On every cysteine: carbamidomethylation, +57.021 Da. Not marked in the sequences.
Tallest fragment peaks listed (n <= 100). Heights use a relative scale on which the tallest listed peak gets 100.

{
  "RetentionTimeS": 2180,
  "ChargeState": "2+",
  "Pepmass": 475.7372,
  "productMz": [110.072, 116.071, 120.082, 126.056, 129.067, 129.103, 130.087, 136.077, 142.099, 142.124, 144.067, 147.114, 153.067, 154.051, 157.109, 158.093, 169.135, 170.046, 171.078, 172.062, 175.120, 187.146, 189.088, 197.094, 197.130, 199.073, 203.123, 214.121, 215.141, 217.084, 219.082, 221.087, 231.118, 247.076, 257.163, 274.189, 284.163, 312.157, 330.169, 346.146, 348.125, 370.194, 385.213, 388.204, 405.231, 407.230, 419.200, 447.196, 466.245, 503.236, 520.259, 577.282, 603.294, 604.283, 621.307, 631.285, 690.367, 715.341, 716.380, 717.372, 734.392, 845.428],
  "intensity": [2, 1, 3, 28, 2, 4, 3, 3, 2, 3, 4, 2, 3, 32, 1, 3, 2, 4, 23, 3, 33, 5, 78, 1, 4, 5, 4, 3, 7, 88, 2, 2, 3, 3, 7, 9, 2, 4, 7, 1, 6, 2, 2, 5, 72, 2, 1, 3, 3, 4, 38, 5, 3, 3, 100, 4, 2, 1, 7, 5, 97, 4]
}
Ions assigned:
- y1, 175.120
- y2, 274.189
- y3, 405.231
- y4, 520.259
- y5, 621.307
- y6, 734.392
- b2, 217.084
- b3, 330.169
- y1-H2O, 157.109
- y1-NH3, 158.093
- y2-NH3, 257.163
- y3-NH3, 388.204
- y4-NH3, 503.236
- y5-H2O, 603.294
- y5-NH3, 604.283
- y6-H2O, 716.380
- y6-NH3, 717.372
- y7-H2O, 845.428
- b2-H2O, 199.073
- b3-H2O, 312.157
- a2, 189.088
- IT-CO internal, 187.146
- IT-H2O internal, 197.130
- MV-CO internal, 203.123
- IT internal, 215.141
- DM-CO internal, 219.082
- MV internal, 231.118
- DM internal, 247.076
- DMV internal, 346.146
- TDM internal, 348.125
- TDMV internal, 447.196
Putative peptide: SEITDMVR [near certain]
Cleavages seen: 6 of 7
Observed mass: 949.460 Da
Residues the ladder does not order: S1-E2

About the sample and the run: Sample from Homo sapiens. Proteins were digested with trypsin. Fragmentation used: HCD.